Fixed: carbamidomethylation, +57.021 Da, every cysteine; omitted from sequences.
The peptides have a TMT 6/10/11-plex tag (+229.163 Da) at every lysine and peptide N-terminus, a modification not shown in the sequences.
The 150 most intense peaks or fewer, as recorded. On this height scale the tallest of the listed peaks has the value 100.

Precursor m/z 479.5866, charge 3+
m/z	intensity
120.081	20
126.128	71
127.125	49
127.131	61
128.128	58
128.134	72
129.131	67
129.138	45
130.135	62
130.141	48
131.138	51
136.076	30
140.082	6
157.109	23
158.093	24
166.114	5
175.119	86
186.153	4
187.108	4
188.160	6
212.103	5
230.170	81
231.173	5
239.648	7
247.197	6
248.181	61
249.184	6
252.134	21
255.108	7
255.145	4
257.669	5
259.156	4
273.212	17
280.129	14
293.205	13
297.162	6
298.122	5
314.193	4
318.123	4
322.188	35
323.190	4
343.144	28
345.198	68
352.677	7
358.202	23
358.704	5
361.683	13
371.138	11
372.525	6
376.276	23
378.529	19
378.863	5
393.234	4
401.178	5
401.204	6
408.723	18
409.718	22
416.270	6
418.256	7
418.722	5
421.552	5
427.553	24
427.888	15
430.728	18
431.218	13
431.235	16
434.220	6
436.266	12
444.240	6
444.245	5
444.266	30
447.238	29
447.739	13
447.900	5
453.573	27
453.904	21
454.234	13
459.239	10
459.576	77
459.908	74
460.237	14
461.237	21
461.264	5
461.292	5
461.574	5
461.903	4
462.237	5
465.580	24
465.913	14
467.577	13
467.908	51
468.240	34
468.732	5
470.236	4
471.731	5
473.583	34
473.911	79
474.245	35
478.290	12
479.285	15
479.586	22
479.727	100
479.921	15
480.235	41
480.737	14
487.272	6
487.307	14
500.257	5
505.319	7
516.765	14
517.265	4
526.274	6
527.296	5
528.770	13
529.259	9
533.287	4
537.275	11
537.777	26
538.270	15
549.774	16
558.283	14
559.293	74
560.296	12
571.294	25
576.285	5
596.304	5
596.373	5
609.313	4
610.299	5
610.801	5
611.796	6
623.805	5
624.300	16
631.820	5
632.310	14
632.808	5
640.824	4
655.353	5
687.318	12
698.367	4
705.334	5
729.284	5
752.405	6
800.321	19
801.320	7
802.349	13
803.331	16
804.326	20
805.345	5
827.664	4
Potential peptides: {"DVDREDRFR": "99%"}
Modified residues: only the fixed ones; Elemental formula: C57[13C]4H98N19[15N]O20; Calculated mass: 1435.7371 Da; Error: +0.6 ppm; Bond coverage: 8 of 8; From protein: Eukaryotic translation initiation factor 3 subunit A (EIF3A, Q14152); Location: 1232-1240; Species: Homo sapiens
What each peak is: 120.081 Imm-F, 126.128 tag reporter, 127.125 tag reporter, 127.131 tag reporter, 128.128 tag reporter, 128.134 tag reporter, 129.131 tag reporter, 129.138 tag reporter, 130.135 tag reporter, 130.141 tag reporter, 131.138 tag reporter, 157.109 y1-H2O, 158.093 y1-NH3, 175.119 y1, 230.170 intact tag, 231.173 intact tag 13C, 239.648 y3++, 297.162 y4++, 322.188 y2, 323.190 y2 13C, 345.198 b1, 352.677 y5-H2O++, 358.202 b4++, 358.704 b4++ 13C, 361.683 y5++, 401.178 int DRE, 416.270 a2, 430.728 y6-H2O++, 431.218 y6-NH3++, 444.266 b2, 461.264 y3-NH3, 473.583 precursor-H2O+++, 473.911 precursor-NH3+++, 474.245 precursor-NH3+++ 13C, 479.586 precursor+++, 479.921 precursor+++ 13C, 537.777 y8-H2O++, 538.270 y8-NH3++, 549.774 b7-NH3++, 558.283 b7++, 559.293 b3, 560.296 b3 13C, 576.285 y4-NH3, 631.820 b8++, 698.367 b4-NH3, 705.334 y5-NH3

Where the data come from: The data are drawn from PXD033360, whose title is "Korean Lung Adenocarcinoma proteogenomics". The biological source of the sample is Homo sapiens. Recorded for this sample: material: lung tissue; clinical group: never-smoker lung adenocarcinoma without EGFR or ALK alteration; extract: tryptic peptides, high-pH reversed-phase fraction, global proteome; fraction: 7. Enzyme: trypsin. Measured on Q Exactive (HCD).